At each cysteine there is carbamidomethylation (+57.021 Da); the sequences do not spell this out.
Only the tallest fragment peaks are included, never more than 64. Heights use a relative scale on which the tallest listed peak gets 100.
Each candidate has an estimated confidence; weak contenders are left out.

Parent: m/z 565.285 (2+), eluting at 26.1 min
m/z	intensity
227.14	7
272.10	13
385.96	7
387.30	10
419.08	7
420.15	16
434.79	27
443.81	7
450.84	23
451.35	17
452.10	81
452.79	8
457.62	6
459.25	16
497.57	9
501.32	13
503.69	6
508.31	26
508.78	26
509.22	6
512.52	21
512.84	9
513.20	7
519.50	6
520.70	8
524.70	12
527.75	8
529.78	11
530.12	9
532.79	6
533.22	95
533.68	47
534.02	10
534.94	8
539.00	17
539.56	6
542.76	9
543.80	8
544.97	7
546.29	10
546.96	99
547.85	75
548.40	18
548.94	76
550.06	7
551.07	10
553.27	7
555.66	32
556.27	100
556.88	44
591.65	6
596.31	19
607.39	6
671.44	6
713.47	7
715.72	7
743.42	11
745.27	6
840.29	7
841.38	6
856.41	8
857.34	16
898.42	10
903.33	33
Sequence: IICM(ox)HGGIGR
Probability correct: 0.99
PTMs: oxidation on M4
Bonds covered: 6 of 9
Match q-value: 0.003
Observed mass: 1128.555 Da
Fragment assignments: 556.27: precursor-H2O++, 452.10: y8++, 903.33: y8, 508.78: y9++, 596.31: y6, 459.25: y5, 743.42: y7, 387.30: b3, 898.42: b8, 227.14: b2, 671.44: b5

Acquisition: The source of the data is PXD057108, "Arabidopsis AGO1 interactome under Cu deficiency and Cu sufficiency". This one is from Arabidopsis thaliana. The sample: strain: Col-0; material: seedlings; time: 12 days growth; extract: Strep-Tactin affinity purification of TST-AGO1 complexes. Protein cleavage by trypsin. Instrument: Orbitrap Fusion; fragmentation: CID. MS2 resolution: low (0.5 m/z tolerance).